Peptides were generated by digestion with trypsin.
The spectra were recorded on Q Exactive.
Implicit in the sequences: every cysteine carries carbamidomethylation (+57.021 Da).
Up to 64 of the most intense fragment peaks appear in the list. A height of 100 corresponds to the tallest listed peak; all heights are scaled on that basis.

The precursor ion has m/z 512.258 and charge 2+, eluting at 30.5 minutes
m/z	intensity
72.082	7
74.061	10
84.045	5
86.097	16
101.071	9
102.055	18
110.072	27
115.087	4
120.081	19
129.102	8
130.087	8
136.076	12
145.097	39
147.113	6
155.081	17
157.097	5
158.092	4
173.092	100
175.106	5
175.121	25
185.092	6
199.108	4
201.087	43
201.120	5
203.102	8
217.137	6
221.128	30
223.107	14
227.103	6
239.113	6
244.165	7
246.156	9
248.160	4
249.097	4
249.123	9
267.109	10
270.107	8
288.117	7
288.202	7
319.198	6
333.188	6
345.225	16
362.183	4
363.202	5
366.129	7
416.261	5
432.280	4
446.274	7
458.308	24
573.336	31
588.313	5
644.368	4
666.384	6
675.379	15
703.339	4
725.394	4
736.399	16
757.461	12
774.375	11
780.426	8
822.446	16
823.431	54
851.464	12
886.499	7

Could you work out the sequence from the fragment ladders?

At charge 2+, a precursor m/z of 512.258 gives a neutral mass of 1022.501 Da.

From a start of water plus a proton (19.018), the y ions read from the C-terminal end:
y1 175.121: +156.103 = R
y2 246.156: +71.035 = A
y3 345.225: +99.069 = V
y4 458.308: +113.083 = L/I
y5 573.336: +115.028 = D
y6 736.399: +163.063 = Y
y7 823.431: +87.032 = S
From the final y ion to the full peptide (MH+): 200.08 = a gap, perhaps A + E

b ions in order from the N-terminus, measured from a proton (1.007):
b2 201.087: +200.080 = a gap, perhaps A + E
b3 288.117: +87.030 = S

That gives [200.080 Da]SYDLVAR; these steps do not settle the rest. L is written for L/I.

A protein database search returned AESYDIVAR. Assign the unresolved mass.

200.080 = AE (calculated 200.080)
The peptide's calculated mass is 1022.503 Da.

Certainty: 99%
Fragment matches:
ion	m/z
y1	175.121
y2	246.156
y3	345.225
y4	458.308
y5	573.336
y6	736.399
y7	823.431
b2	201.087
b3	288.117
y1-NH3	158.092
b3-H2O	270.107
a2	173.092
SYD internal	366.129
imm V	72.082
imm E-H2O	84.045
imm L/I	86.097
imm E	102.055
imm Y	136.076